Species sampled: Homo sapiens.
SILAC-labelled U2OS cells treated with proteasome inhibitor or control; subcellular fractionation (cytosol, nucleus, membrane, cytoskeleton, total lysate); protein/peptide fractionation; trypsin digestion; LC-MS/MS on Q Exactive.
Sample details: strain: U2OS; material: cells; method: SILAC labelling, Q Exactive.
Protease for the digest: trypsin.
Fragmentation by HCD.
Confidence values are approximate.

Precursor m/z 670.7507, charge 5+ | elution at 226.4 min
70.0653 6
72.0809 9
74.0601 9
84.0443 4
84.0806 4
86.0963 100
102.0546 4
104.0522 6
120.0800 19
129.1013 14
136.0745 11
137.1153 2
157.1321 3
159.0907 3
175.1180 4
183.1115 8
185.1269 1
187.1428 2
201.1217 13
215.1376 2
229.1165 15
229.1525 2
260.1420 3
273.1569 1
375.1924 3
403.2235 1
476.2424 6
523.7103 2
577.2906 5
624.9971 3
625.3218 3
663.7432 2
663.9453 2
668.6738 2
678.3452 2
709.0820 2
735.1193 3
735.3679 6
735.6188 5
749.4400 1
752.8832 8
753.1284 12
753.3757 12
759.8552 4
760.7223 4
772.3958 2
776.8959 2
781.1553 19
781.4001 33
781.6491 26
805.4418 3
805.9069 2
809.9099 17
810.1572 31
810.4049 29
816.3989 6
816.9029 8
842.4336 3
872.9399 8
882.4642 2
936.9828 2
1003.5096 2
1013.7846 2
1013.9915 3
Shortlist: {"LDLAGRDLTDYLMKILTERGYSFTTTAER": "high, 99%"}
Modified residues: none
Elemental formula: C147H237N39O48S
Matched intensity: 48%
Bond coverage: 13 of 28
Order taken from the database: L1-D2, A4-D10, Y11-L12, T17-S22, F23-T24, A27-E28
Fragment matches:
- y1, 175.12
- y3, 375.19
- y4, 476.24
- y5, 577.29
- y13^2, 759.86
- y14^2, 816.40
- y15^2, 872.94
- y16^2, 936.98
- y16^3, 625.00
- y17^3, 668.67
- y19^3, 760.72
- y26^3, 1003.51
- b2, 229.12
- b22^3, 842.43
- a2, 201.12
- internal-LA-28, 157.13
- internal-LA, 185.13
- internal-LT-28, 187.14
- internal-LT, 215.14
- internal-MK, 260.14
- imm T, 74.06
- imm E-18, 84.04
- imm K-17, 84.08
- imm L/I, 86.10
- imm E, 102.05
- imm M, 104.05
- imm F, 120.08
- imm Y, 136.07
- y14^2+i, 816.90